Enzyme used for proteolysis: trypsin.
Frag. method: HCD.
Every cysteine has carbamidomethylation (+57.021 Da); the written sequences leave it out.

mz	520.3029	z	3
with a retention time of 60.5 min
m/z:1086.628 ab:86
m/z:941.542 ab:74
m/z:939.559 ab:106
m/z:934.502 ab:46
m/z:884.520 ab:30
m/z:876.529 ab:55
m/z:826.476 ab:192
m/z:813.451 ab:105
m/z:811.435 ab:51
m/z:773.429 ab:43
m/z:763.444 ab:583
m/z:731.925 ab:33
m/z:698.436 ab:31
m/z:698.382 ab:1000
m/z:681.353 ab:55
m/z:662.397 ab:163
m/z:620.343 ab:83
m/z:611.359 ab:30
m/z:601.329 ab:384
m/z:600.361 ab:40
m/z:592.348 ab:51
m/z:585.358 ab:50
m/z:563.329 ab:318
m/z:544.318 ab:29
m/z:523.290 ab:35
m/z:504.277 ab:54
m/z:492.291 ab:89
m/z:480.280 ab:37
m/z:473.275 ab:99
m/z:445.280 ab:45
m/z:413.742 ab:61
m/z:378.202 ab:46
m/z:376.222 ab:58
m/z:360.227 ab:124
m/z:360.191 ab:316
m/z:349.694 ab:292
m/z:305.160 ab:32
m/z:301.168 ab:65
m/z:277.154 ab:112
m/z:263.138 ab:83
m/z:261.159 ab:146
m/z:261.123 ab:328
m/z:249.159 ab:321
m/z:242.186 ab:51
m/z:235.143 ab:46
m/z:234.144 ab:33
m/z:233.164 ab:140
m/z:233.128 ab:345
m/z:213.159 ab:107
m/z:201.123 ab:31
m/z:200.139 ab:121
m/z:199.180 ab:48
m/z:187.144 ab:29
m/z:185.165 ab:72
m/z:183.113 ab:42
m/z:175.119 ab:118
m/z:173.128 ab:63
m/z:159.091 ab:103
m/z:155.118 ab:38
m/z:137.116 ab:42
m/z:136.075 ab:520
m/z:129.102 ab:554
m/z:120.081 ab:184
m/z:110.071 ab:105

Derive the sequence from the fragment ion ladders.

For the precursor at m/z 520.3029 in charge state 3+, the neutral mass is 1557.887 Da.

y ladder as read from the C-terminus, with water plus a proton (19.018) as the base:
y1 175.119: +156.101 = R
y 504.277: +329.158 = unidentified residues
y 601.329: +97.052 = P
y 698.382: +97.053 = P
y 826.476: +128.094 = K
y 939.559: +113.083 = L/I
y 1086.628: +147.069 = F
Step from the last y ion to MH+: 472.27 = unidentified residues

Beginning at a proton (1.007), read the b ions from the N-terminus:
b2 261.123: +260.116 = a gap that may be L/I + M(+15.99), or P + Y (this step gives no order)
b3 360.191: +99.068 = V
b4 473.275: +113.084 = L/I
b5 620.343: +147.068 = F

These steps get as far as (260.116 Da)VLFLKPP(329.158 Da)R, leaving the gaps open. Leu and Ile weigh the same, so both are written L.

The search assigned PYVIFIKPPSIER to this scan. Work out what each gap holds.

Gap 260.116 -> PY (260.116)
Gap 329.158 -> SIE (329.159)
The whole peptide comes to 1557.892 Da, against 1557.887 measured.

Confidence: 99%
Peak identities: 175.119: y1; 504.277: y4; 601.329: y5; 301.168: y5++; 698.382: y6; 349.694: y6++; 826.476: y7; 413.742: y7++; 939.559: y8; 1086.628: y9; 600.361: y10++; 261.123: b2; 360.191: b3; 473.275: b4; 620.343: b5; 681.353: y6-NH3; 941.542: b8-NH3; 233.128: a2; 445.280: a4; 592.348: a5; 173.128: internal-SI-CO; 183.113: internal-SI-H2O; 185.165: internal-VI-CO; 201.123: internal-SI; 213.159: internal-VI; 233.164: internal-IF-CO; 235.143: internal-YV-CO; 242.186: internal-IK; 261.159: internal-IF; 263.138: internal-YV; 360.227: internal-VIF; 376.222: internal-YVI; 523.290: internal-YVIF; 120.081: immonium F; 136.075: immonium Y